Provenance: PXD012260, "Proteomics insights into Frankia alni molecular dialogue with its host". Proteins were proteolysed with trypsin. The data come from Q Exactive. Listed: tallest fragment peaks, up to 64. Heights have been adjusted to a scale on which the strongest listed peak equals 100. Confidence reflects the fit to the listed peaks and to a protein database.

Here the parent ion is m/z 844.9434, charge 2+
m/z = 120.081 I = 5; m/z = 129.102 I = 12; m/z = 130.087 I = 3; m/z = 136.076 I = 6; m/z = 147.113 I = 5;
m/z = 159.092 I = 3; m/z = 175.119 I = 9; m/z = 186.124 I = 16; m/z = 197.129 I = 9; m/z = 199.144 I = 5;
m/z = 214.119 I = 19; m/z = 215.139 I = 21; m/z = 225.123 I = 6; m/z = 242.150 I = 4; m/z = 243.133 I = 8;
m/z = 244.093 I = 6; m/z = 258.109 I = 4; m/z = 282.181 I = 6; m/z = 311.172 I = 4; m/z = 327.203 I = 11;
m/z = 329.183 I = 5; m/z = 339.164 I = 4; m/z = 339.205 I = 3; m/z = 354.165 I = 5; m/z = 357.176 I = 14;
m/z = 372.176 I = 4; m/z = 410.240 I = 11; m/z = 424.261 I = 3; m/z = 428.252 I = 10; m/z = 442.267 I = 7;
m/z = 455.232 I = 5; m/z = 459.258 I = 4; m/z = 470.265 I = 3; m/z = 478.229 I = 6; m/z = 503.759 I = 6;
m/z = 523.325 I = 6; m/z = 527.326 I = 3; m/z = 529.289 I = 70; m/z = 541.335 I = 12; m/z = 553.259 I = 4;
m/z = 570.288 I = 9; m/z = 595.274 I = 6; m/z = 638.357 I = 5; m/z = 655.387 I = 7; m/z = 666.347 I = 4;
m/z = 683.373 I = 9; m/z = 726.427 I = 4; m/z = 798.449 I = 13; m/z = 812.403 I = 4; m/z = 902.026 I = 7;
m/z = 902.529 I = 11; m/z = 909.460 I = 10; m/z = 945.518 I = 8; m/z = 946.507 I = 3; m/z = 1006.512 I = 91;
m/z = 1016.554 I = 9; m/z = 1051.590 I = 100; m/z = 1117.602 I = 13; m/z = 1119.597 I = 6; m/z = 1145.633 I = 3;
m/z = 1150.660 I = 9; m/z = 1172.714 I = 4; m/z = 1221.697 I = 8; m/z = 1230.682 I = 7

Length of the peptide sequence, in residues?
15 residues.

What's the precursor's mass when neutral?
Taking the proton mass 1.00728 off the m/z and then multiplying by 2 gives 1687.872 Da.

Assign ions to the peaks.
| m/z | ion |
|---|---|
| 175.119 | y1 |
| 529.289 | y4 |
| 812.403 | y7 |
| 909.460 | y8 |
| 455.232 | y8^2 |
| 1006.512 | y9 |
| 503.759 | y9^2 |
| 1119.597 | y10 |
| 214.119 | b2 |
| 327.203 | b3 |
| 570.288 | b5 |
| 683.373 | b6 |
| 553.259 | b5-NH3 |
| 666.347 | b6-NH3 |
| 186.124 | a2 |
| 339.205 | internal QLP |
| 357.176 | internal LDQ |
| 470.265 | internal LDQL |
| 478.229 | internal PPPAD |
| 159.092 | W immonium |

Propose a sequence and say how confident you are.
NVLDQLPPPADPAWR
Probability correct: 99%
Other candidates: none in contention

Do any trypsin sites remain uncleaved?
Zero.